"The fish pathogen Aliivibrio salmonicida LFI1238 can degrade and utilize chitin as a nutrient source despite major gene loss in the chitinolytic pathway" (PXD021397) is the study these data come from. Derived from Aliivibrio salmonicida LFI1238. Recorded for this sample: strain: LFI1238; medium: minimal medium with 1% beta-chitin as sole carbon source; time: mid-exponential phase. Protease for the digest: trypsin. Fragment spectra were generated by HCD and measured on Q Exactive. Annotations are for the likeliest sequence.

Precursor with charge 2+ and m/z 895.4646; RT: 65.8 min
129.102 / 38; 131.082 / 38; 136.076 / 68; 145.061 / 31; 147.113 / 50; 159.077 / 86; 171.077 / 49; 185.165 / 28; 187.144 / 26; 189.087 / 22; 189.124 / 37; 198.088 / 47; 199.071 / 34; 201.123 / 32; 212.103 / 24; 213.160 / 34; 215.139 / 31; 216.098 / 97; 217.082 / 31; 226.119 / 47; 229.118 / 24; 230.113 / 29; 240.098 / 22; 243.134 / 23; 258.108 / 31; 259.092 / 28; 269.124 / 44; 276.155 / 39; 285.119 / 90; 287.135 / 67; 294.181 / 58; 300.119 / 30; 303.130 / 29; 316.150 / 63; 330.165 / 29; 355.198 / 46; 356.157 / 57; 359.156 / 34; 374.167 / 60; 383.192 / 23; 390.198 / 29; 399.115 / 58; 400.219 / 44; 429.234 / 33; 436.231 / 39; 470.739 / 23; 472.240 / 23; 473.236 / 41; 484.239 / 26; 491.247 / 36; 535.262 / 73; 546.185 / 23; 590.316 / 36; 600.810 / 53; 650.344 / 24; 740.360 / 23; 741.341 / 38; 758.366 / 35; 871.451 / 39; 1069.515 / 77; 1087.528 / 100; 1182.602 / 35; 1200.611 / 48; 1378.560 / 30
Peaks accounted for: {"189.124": "y2 +AV", "276.155": "y3 +S", "491.247": "y6 +SGA", "590.316": "y7 +V", "216.098": "b2 +QS", "287.135": "b3 +A", "400.219": "b4 +I", "758.366": "b7 +TQE", "871.451": "b8 +L", "1087.528": "b10 +SE", "1200.611": "b11 +I", "473.236": "y6-H2O", "198.088": "b2-H2O", "199.071": "b2-NH3", "269.124": "b3-H2O", "383.192": "b4-NH3", "484.239": "b5-NH3", "740.360": "b7-H2O", "741.341": "b7-NH3", "1069.515": "b10-H2O", "1182.602": "b11-H2O", "212.103": "ASA-H2O internal", "230.113": "ASA internal", "303.130": "SGAS internal", "330.165": "ELS internal", "359.156": "TQE internal", "429.234": "SEIV internal", "472.240": "ITQE internal"}
Proposed sequence: QSAITQELSEIVSGASAV
Confidence: 99%
Chemical formula: C75H128N20O30 | Error: +2.3 ppm | Explained intensity: 44% | Backbone bonds with an ion: 10 of 17 | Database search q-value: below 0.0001 | Source protein: ATP synthase gamma chain (atpG, B6EHG5) | Precursor neutral mass: 1788.915 Da | Order not shown by the fragments: Q1-S2, T5-E7, S9-E10, S13-A15, A17-V18